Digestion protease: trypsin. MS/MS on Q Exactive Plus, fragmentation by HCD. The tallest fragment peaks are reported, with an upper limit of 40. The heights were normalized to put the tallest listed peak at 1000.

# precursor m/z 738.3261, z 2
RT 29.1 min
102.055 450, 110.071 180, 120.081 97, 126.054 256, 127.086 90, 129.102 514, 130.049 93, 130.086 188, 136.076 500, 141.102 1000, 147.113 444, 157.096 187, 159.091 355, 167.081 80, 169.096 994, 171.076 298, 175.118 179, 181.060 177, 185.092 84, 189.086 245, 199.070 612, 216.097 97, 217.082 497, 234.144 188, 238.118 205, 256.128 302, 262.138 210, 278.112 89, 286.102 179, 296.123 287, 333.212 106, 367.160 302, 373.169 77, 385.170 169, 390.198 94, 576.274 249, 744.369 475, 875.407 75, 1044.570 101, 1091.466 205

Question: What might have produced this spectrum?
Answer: ESPASEMPAWQDK
How sure: high
Also possible: n/a

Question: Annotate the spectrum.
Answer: 141.102 [PA-CO internal]; 169.096 [PA internal]; 199.070 [b2-H2O]; 129.102 [y1-H2O]; 217.082 [b2]; 744.369 [y6]; 102.055 [a1]; 147.113 [y1]; 159.091 [immonium W]; 367.160 [b4-H2O]; 256.128 [SPA internal]; 296.123 [b3-H2O]; 576.274 [y4]; 189.086 [a2]; 262.138 [y2]; 238.118 [SPA-H2O internal]; 1091.466 [y9]; 130.086 [y1-NH3]; 157.096 [SP-CO internal]; 385.170 [b4]; 390.198 [y3]; 185.092 [SP internal]; 167.081 [SP-H2O internal]; 373.169 [y3-NH3]; 875.407 [y7]

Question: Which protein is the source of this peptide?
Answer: Probable potassium transport system protein Kup (kup2_1, A0A9W6GVZ7, Methylocystis echinoides), residues 602 to 614.

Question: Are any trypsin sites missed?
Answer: No site was missed.

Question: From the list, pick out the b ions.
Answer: b2 and b4.

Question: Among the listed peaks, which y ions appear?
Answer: y1, y2, y3, y4, y6, y7 and y9.